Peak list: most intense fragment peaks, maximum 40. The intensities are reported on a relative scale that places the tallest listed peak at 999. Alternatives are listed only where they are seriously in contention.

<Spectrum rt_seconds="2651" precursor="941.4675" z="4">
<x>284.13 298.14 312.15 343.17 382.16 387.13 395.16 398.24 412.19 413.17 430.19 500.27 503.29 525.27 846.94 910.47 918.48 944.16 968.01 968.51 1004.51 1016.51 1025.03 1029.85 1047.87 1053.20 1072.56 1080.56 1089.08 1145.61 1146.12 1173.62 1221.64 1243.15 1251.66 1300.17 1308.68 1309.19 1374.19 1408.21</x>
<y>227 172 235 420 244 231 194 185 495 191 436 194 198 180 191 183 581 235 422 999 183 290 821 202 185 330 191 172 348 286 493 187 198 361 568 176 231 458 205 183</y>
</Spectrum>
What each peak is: 503.29 [y5]; 918.48 [y18++]; 968.01 [y19++]; 1025.03 [y20++]; 1089.08 [y21++]; 1145.61 [y22++]; 1251.66 [y24++]; 1308.68 [y25++]; 343.17 [b3]; 430.19 [b4]; 1016.51 [y20-NH3++]; 1080.56 [y21-NH3++]; 1243.15 [y24-NH3++]; 1300.17 [y25-NH3++]; 412.19 [b4-H2O]; 413.17 [b4-NH3]; 525.27 [b5-H2O]; 1146.12 [y22++ isotope]; 1309.19 [y25++ isotope]
Top hit: NVESIAEQM[+15.9949]ENPDLKNVGSSTGEKNERTSVAGTVR [90%]
Modifications: oxidation on M9
Calculated mass: 3761.8126 Da
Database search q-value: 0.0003
Protein's organism: Homo sapiens

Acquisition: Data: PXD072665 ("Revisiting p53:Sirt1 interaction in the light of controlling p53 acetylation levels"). Species of origin: Homo sapiens. Experimental condition: material: recombinant Sirt1; treatment: DSBU cross-linking; extract: AspN and trypsin digest. Enzymatic digestion was performed using trypsin.